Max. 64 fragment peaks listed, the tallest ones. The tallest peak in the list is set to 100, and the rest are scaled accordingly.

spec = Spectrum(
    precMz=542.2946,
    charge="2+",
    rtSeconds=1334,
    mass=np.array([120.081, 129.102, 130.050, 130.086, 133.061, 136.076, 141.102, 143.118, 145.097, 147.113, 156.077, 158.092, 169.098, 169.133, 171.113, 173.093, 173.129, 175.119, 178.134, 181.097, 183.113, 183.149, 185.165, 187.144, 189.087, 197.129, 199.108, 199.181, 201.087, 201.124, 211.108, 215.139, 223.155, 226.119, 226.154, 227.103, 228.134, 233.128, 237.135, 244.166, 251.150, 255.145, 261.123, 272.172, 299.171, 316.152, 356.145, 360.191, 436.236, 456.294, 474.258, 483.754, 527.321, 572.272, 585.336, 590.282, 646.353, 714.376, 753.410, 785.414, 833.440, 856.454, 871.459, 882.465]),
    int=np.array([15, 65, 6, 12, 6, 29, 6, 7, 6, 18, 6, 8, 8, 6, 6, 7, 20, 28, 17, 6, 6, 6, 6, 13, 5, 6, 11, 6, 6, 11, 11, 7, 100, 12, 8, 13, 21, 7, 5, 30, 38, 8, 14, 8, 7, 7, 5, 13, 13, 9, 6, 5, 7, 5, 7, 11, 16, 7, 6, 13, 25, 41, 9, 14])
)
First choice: VQAAEEALPR
Certainty: secure
Lower-ranked matches: none
Elemental formula: C46H78N14O16
Mass error: +2.4 ppm
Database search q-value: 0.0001
From protein: Glycerol-3-phosphate dehydrogenase, mitochondrial (Gpd2, Q64521)
Location: 563-572
Protein's organism: Mus musculus
Neutral mass: 1082.575 Da
Labelled peaks: [(158.092, "y1-NH3"), (175.119, "y1"), (211.108, "b2-NH3"), (228.134, "b2"), (255.145, "y2-NH3"), (272.172, "y2"), (299.171, "b3"), (456.294, "y4"), (483.754, "y9-H2O^2"), (585.336, "y5"), (714.376, "y6"), (785.414, "y7"), (856.454, "y8")]

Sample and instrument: The sample comes from Mus musculus. Sample details: material: kidney mitochondrial membranes; genotype: Ndufs4 knockout (-/-); health: Leigh syndrome model; time: age 4-5 weeks. The peptides result from digestion with trypsin. The fragmentation method was HCD, and the measurements were made on Q Exactive HF.